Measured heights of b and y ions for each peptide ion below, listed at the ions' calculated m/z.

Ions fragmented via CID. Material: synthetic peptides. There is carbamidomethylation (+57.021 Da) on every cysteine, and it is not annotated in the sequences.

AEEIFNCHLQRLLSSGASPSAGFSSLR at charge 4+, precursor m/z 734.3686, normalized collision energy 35
* 288.203	3 "y2"
* 305.171	3 "y5++"
* 330.130	3 "b3"
* 333.682	1 "y6++"
* 369.201	3 "y7++"
* 375.235	11 "y3"
* 443.214	3 "b4"
* 461.243	80 "y9++"
* 462.267	33 "y4"
* 501.211	1 "b8++"
* 504.759	15 "y10++"
* 542.280	1 "b13+++"
* 564.972	1 "y17+++"
* 568.788	1 "y12++"
* 571.291	1 "b14+++"
* 590.282	2 "b5"
* 600.302	1 "b15+++"
* 609.336	30 "y5"
* 612.304	2 "y13++"
* 619.309	6 "b16+++"
* 621.782	3 "b10++"
* 642.988	10 "b17+++"
* 645.353	5 "y19+++"
* 655.820	4 "y14++"
* 666.357	100 "y6"
* 691.040	4 "y20+++"
* 699.833	3 "b11++"
* 737.394	4 "y7"
* 756.375	3 "b12++"
* 768.904	1 "y16++"
* 782.397	2 "y22+++"
* 812.917	15 "b13++"
* 824.426	26 "y8"
* 825.069	26 "b23+++"
* 831.420	4 "y23+++"
* 856.433	5 "b14++"
* 910.984	1 "y18++"
* 921.479	29 "y9"
* 928.460	8 "b16++"
* 963.978	61 "b17++"
* 967.526	1 "y19++"
* 1008.511	58 "y10"
* 1079.548	1 "y11"
* 1099.537	10 "b20++"
* 1114.499	1 "b9"
* 1135.055	2 "b21++"
* 1173.093	1 "y22++"
* 1223.601	1 "y13"
* 1237.100	1 "b23++"
* 1242.557	1 "b10"
* 1310.634	1 "y14"
* 1324.132	1 "b25++"
* 1367.690	1 "y25++"
* 1398.658	1 "b11"
* 1423.718	1 "y15"
* 1511.742	1 "b12"
* 1624.826	1 "b13"

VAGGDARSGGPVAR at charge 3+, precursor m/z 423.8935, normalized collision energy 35
* 171.113	8 "b2"
* 173.116	1 "y3++"
* 175.119	1 "y1"
* 221.642	1 "y4++"
* 228.134	1 "b3"
* 246.156	1 "y2"
* 250.153	1 "y5++"
* 285.156	1 "b4"
* 314.164	1 "b7++"
* 322.180	1 "y7++"
* 345.224	1 "y3"
* 357.680	1 "b8++"
* 386.191	1 "b9++"
* 400.183	3 "b5"
* 400.230	3 "y8++"
* 414.702	2 "b10++"
* 435.749	7 "y9++"
* 442.277	1 "y4"
* 471.220	1 "b6"
* 499.299	1 "y5"
* 512.762	1 "b12++"
* 521.773	2 "y11++"
* 550.284	100 "y12++"
* 556.320	1 "y6"
* 585.802	24 "y13++"
* 627.321	1 "b7"
* 643.352	1 "y7"
* 714.353	1 "b8"
* 771.374	1 "b9"
* 828.396	1 "b10"
* 925.449	1 "b11"
* 1024.517	1 "b12"

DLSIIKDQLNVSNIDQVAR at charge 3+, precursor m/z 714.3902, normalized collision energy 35
* 229.118	5 "b2"
* 237.145	1 "y4++"
* 246.156	10 "y2"
* 316.150	5 "b3"
* 345.224	9 "y3"
* 351.201	2 "y6++"
* 393.224	2 "b7++"
* 408.222	3 "y7++"
* 429.234	8 "b4"
* 451.738	7 "y8++"
* 457.253	4 "b8++"
* 473.283	14 "y4"
* 501.272	10 "y9++"
* 513.795	5 "b9++"
* 542.318	17 "b5"
* 558.294	17 "y10++"
* 570.817	27 "b10++"
* 588.310	100 "y5"
* 614.836	11 "y11++"
* 620.351	96 "b11++"
* 663.867	44 "b12++"
* 670.413	24 "b6"
* 678.865	13 "y12++"
* 701.394	39 "y6"
* 720.888	5 "b13++"
* 736.379	3 "y13++"
* 785.440	7 "b7"
* 800.426	25 "y14++"
* 815.437	43 "y7"
* 834.944	12 "b15++"
* 856.968	41 "y15++"
* 898.973	10 "b16++"
* 902.469	77 "y8"
* 913.499	27 "b8"
* 913.510	27 "y16++"
* 1001.537	9 "y9"
* 1013.568	20 "y18++"
* 1026.583	13 "b9"
* 1115.580	7 "y10"
* 1140.626	11 "b10"
* 1228.664	1 "y11"
* 1239.694	6 "b11"
* 1326.726	2 "b12"
* 1356.723	1 "y12"
* 1471.750	1 "y13"
* 1553.853	1 "b14"

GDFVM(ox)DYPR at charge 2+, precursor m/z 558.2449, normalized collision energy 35
* 173.056	1 "b2"
* 175.119	4 "y1"
* 272.172	51 "y2"
* 320.124	24 "b3"
* 398.687	10 "y6++"
* 419.193	18 "b4"
* 435.235	22 "y3"
* 472.221	72 "y7++"
* 529.734	2 "y8++"
* 550.262	31 "y4"
* 566.228	5 "b5"
* 681.255	13 "b6"
* 697.297	100 "y5"
* 796.366	30 "y6"
* 844.318	41 "b7"
* 941.371	4 "b8"
* 943.434	5 "y7"
* 1058.461	1 "y8"

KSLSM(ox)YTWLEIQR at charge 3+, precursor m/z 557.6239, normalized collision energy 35
* 165.113	1 "b3++"
* 175.119	2 "y1"
* 208.634	1 "y3++"
* 216.134	1 "b2"
* 273.156	1 "y4++"
* 282.147	1 "b5++"
* 303.178	6 "y2"
* 329.218	13 "b3"
* 329.698	13 "y5++"
* 363.678	1 "b6++"
* 414.202	11 "b7++"
* 416.250	18 "b4"
* 416.262	18 "y3"
* 422.737	7 "y6++"
* 473.261	2 "y7++"
* 507.242	17 "b8++"
* 545.304	43 "y4"
* 563.286	2 "b5"
* 563.784	2 "b9++"
* 628.305	18 "b10++"
* 628.311	18 "y9++"
* 658.388	18 "y5"
* 671.827	100 "y10++"
* 684.847	12 "b11++"
* 748.876	8 "b12++"
* 771.885	2 "y12++"
* 827.397	7 "b7"
* 844.468	7 "y6"
* 945.515	1 "y7"
* 1013.476	7 "b8"
* 1108.579	1 "y8"
* 1126.560	1 "b9"
* 1255.603	1 "b10"
* 1255.614	1 "y9"
* 1368.687	1 "b11"

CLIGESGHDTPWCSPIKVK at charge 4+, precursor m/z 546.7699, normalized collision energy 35
* 163.125	1 "y4+++"
* 224.487	1 "y6+++"
* 244.184	1 "y4++"
* 246.181	40 "y2"
* 274.122	20 "b2"
* 292.710	7 "y5++"
* 336.226	5 "y6++"
* 372.207	1 "y9+++"
* 374.276	4 "y3"
* 387.206	15 "b3"
* 416.241	11 "y7++"
* 427.695	2 "b8++"
* 444.228	3 "b4"
* 444.232	3 "y11+++"
* 485.208	8 "b9++"
* 487.360	4 "y4"
* 489.919	5 "y12+++"
* 509.281	11 "y8++"
* 535.732	15 "b10++"
* 537.936	100 "y14+++"
* 557.807	8 "y9++"
* 573.270	5 "b5"
* 580.951	7 "y15+++"
* 584.259	33 "b11++"
* 584.413	33 "y5"
* 599.958	79 "y16+++"
* 608.331	8 "y10++"
* 637.652	71 "y17+++"
* 660.302	6 "b6"
* 665.845	7 "y11++"
* 671.445	30 "y6"
* 677.298	8 "b12++"
* 679.989	5 "b18+++"
* 717.324	2 "b7"
* 734.374	5 "y12++"
* 757.314	3 "b13++"
* 762.885	3 "y13++"
* 800.830	1 "b14++"
* 806.401	6 "y14++"
* 831.476	9 "y7"
* 849.356	1 "b15++"
* 854.383	1 "b8"
* 870.922	2 "y15++"
* 899.433	7 "y16++"
* 905.898	1 "b16++"
* 955.975	1 "y17++"
* 969.409	1 "b9"
* 1017.555	1 "y8"
* 1019.480	1 "b18++"
* 1070.457	3 "b10"
* 1114.608	1 "y9"
* 1215.655	1 "y10"
* 1330.682	1 "y11"
* 1513.620	1 "b13"

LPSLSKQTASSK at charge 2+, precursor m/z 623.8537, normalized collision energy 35
* 211.144	4 "b2"
* 234.145	3 "y2"
* 298.176	6 "b3"
* 311.164	1 "y6++"
* 321.177	5 "y3"
* 375.211	1 "y7++"
* 392.214	4 "y4"
* 411.260	4 "b4"
* 418.727	2 "y8++"
* 428.250	1 "b8++"
* 475.269	4 "y9++"
* 493.262	6 "y5"
* 498.292	3 "b5"
* 507.285	1 "b10++"
* 518.785	33 "y10++"
* 550.801	5 "b11++"
* 567.312	100 "y11++"
* 626.387	1 "b6"
* 749.415	10 "y7"
* 754.446	3 "b7"
* 836.447	30 "y8"
* 855.493	2 "b8"
* 926.531	7 "b9"
* 949.531	14 "y9"
* 1013.563	7 "b10"
* 1036.563	22 "y10"
* 1100.595	6 "b11"
* 1133.616	2 "y11"

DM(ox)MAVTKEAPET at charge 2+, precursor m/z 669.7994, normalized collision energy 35
* 249.108	1 "y2"
* 263.070	4 "b2"
* 346.161	46 "y3"
* 388.195	1 "y7++"
* 394.110	6 "b3"
* 397.183	1 "b7++"
* 417.198	6 "y4"
* 465.147	12 "b4"
* 473.248	1 "y9++"
* 497.223	2 "b9++"
* 545.749	10 "b10++"
* 546.241	10 "y5"
* 564.216	19 "b5"
* 610.270	21 "b11++"
* 612.286	6 "y11++"
* 665.263	1 "b6"
* 674.336	2 "y6"
* 775.383	32 "y7"
* 793.358	3 "b7"
* 874.452	16 "y8"
* 922.401	9 "b8"
* 945.489	7 "y9"
* 993.438	100 "b9"
* 1076.529	6 "y10"
* 1090.491	1 "b10"
* 1219.533	1 "b11"

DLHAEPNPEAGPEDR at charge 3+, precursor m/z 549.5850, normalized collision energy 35
* 175.119	2 "y1"
* 210.098	1 "y3++"
* 219.111	1 "b4++"
* 229.118	1 "b2"
* 258.624	10 "y4++"
* 287.135	3 "y5++"
* 290.146	2 "y2"
* 322.654	6 "y6++"
* 332.158	1 "b6++"
* 366.177	2 "b3"
* 387.175	1 "y7++"
* 389.180	12 "b7++"
* 419.188	2 "y3"
* 435.701	100 "y8++"
* 437.706	9 "b8++"
* 492.723	4 "y9++"
* 502.228	61 "b9++"
* 516.241	31 "y4"
* 537.746	62 "b10++"
* 541.249	13 "y10++"
* 566.257	59 "b5"
* 573.263	63 "y5"
* 605.770	1 "y11++"
* 641.289	2 "y12++"
* 644.300	77 "y6"
* 663.310	1 "b6"
* 679.305	2 "b13++"
* 709.818	2 "y13++"
* 736.818	1 "b14++"
* 766.360	1 "y14++"
* 773.342	3 "y7"
* 777.353	72 "b7"
* 870.395	12 "y8"
* 874.405	1 "b8"
* 984.438	1 "y9"
* 1003.448	3 "b9"
* 1074.485	1 "b10"
* 1081.491	1 "y10"
* 1131.506	2 "b11"

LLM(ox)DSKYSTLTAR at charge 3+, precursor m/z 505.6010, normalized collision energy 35
* 174.106	1 "y3++"
* 175.119	1 "y1"
* 227.175	14 "b2"
* 230.648	2 "y4++"
* 246.156	3 "y2"
* 281.171	1 "y5++"
* 324.687	1 "y6++"
* 347.204	24 "y3"
* 352.686	1 "b6++"
* 374.211	6 "b3"
* 406.219	2 "y7++"
* 434.218	3 "b7++"
* 460.288	18 "y4"
* 470.267	3 "y8++"
* 477.734	12 "b8++"
* 489.238	8 "b4"
* 513.783	6 "y9++"
* 528.258	3 "b9++"
* 561.336	13 "y5"
* 571.296	35 "y10++"
* 576.270	8 "b5"
* 584.800	5 "b10++"
* 644.814	100 "y11++"
* 648.367	9 "y6"
* 670.842	1 "b12++"
* 701.356	9 "y12++"
* 704.365	3 "b6"
* 811.431	5 "y7"
* 867.428	2 "b7"
* 939.526	1 "y8"
* 954.460	1 "b8"
* 1026.558	1 "y9"
* 1055.508	2 "b9"
* 1141.585	1 "y10"
* 1168.592	1 "b10"

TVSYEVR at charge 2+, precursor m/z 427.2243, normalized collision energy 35
* 175.119	1 "y1"
* 201.123	26 "b2"
* 274.187	2 "y2"
* 288.155	2 "b3"
* 327.166	1 "y5++"
* 376.701	1 "y6++"
* 403.230	2 "y3"
* 451.219	1 "b4"
* 566.293	4 "y4"
* 580.261	1 "b5"
* 653.325	100 "y5"
* 679.330	1 "b6"
* 752.394	1 "y6"

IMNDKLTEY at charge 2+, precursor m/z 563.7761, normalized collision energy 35
* 182.081	22 "y1"
* 245.132	19 "b2"
* 311.124	6 "y2"
* 327.179	1 "y5++"
* 358.194	3 "b6++"
* 359.175	4 "b3"
* 412.171	7 "y3"
* 441.714	3 "y7++"
* 473.239	42 "b8++"
* 474.202	4 "b4"
* 507.234	8 "y8++"
* 525.255	4 "y4"
* 602.297	6 "b5"
* 653.350	5 "y5"
* 715.381	14 "b6"
* 768.377	9 "y6"
* 816.428	28 "b7"
* 882.420	100 "y7"
* 945.471	67 "b8"
* 1013.461	10 "y8"

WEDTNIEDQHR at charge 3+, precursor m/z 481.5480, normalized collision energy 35
* 156.593	1 "y2++"
* 175.119	2 "y1"
* 220.622	4 "y3++"
* 278.135	4 "y4++"
* 312.178	4 "y2"
* 316.129	14 "b2"
* 342.657	7 "y5++"
* 399.199	5 "y6++"
* 431.156	2 "b3"
* 440.236	3 "y3"
* 456.220	5 "y7++"
* 506.744	15 "y8++"
* 532.204	1 "b4"
* 555.263	19 "y4"
* 564.257	100 "y9++"
* 628.779	53 "y10++"
* 634.763	1 "b10++"
* 646.247	3 "b5"
* 684.306	10 "y5"
* 759.331	2 "b6"
* 797.390	1 "y6"
* 888.373	1 "b7"
* 911.433	1 "y7"
* 1003.400	1 "b8"
* 1131.459	1 "b9"